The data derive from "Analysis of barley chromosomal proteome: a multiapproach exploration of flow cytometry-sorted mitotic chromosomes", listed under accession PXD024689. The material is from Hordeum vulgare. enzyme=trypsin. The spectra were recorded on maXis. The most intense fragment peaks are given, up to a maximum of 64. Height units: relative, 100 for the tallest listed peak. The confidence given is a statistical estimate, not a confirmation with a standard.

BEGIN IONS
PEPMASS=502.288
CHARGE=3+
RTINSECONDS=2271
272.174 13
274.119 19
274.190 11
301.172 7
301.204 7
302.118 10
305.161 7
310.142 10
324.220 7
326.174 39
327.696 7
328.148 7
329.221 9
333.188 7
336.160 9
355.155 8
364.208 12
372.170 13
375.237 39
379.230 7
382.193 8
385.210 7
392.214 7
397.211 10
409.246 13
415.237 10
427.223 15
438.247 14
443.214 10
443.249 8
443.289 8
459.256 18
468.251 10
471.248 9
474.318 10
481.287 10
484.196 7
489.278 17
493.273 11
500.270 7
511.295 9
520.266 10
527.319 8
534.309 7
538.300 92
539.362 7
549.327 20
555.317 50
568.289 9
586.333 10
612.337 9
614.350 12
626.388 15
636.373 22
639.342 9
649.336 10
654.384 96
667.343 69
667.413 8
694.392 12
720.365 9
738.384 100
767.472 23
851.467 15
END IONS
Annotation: 274.190 = y2, 326.174 = internal PEV, 327.696 = b6²⁺, 329.221 = b3, 375.237 = y3, 409.246 = b4-NH3, 427.223 = internal VTPE, 527.319 = a5, 538.300 = y4, 555.317 = b5, 626.388 = a6, 636.373 = b6-H2O, 639.342 = y11²⁺, 649.336 = y5-H2O, 654.384 = b6, 667.343 = y5, 720.365 = y6-H2O, 738.384 = y6, 767.472 = b7, 851.467 = y7
Peptide candidates:
1) KVTPEVIAEYTVR | high, 99%
Mods: none; Molecular formula: C68H113N17O21; Neutral mass: 1503.842 Da